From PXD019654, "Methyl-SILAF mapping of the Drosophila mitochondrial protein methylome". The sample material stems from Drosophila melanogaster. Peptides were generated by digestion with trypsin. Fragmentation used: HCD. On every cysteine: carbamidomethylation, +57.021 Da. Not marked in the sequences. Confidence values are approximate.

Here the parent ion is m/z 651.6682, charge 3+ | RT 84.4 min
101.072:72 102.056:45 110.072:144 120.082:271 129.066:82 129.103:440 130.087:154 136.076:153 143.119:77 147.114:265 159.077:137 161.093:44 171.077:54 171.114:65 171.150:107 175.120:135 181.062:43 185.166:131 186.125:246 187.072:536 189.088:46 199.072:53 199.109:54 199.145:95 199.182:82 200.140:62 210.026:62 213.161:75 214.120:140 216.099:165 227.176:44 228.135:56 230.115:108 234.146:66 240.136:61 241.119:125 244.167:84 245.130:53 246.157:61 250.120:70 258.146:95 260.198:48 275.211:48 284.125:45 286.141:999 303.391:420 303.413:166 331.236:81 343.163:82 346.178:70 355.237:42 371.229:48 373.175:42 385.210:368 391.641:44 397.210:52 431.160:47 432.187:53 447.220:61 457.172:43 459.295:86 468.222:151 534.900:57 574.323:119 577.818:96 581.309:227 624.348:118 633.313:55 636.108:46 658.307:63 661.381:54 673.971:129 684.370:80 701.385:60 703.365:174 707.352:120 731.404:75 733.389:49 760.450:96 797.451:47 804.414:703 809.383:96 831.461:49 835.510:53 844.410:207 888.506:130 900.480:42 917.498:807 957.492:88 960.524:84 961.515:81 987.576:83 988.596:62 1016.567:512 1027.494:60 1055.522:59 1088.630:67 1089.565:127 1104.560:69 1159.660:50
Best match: TNNYATEATVQVNRPFK
Estimated confidence: fairly confident
Theoretical neutral mass: 1951.9752 Da
Mass error: +3.9 ppm
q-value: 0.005
Species: Drosophila melanogaster
Observed mass: 1951.983 Da
Peak identities:
147.114 y1
661.381 y5
760.450 y6
888.506 y7
987.576 y8
1088.630 y9
1159.660 y10
216.099 b2
129.103 y1-H2O
130.087 y1-NH3
199.072 b2-NH3
101.072 imm(Q)
102.056 imm(E)
120.082 imm(F)
136.076 imm(Y)
Likely also present: DAVVITEDQALK (2+, m/z 651.36): b2 187.072, y2 260.198, b3 286.141, y3 331.236, b4 385.210, y4 459.295, y5 574.323, y6 703.365, y7 804.414, y8 917.498, y9 1016.567